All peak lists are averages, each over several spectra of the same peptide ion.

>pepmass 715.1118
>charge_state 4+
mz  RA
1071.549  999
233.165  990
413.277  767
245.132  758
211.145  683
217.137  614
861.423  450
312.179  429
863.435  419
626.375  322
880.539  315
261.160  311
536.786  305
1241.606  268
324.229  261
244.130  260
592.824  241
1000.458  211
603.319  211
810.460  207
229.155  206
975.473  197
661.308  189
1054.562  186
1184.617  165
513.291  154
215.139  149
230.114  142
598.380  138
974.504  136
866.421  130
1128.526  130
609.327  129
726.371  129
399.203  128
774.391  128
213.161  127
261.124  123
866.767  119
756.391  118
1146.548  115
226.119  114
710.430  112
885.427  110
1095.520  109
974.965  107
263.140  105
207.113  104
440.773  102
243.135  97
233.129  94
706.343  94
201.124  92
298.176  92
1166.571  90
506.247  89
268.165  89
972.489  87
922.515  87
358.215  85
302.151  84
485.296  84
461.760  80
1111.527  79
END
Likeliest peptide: FIAYTSLLHAN[Deamidated]SSPLGLADEHIETEK (90%)
Chemical formula: C128H197N31O43 | Matched intensity: 25% | Backbone bonds with an ion: 9 of 25
Explained peaks: {"a2": 233.17, "b2": 261.16, "internal-PLG": 268.17, "internal-SPL": 298.18, "y4": 506.25, "y13 2+": 726.37, "y6": 756.39, "b24 3+": 861.42, "y24 3+": 866.42, "y24 3+ M+1": 866.77, "y7": 885.43, "y18 2+": 974.97, "y18 2+ M+1": 975.47, "y8": 1000.46, "b21-NH3 2+": 1111.53, "y10-H2O": 1166.57, "y11": 1241.61}

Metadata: Taxonomy: Escherichia coli. Fragmentation = HCD.